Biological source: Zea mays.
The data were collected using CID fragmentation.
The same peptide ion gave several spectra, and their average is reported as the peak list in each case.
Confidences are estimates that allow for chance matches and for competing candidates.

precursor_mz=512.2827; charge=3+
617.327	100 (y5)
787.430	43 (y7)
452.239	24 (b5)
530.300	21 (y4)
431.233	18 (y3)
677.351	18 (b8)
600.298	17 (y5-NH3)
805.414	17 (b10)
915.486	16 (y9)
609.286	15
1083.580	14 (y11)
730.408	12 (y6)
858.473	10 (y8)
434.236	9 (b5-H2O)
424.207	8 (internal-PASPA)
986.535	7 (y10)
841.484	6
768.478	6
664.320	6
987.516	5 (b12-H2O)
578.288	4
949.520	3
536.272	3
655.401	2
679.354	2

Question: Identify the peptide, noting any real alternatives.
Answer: PVPASPAGAGLSVQQR [99%]

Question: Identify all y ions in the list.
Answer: y3, y4, y5, y6, y7, y8, y9, y10 and y11.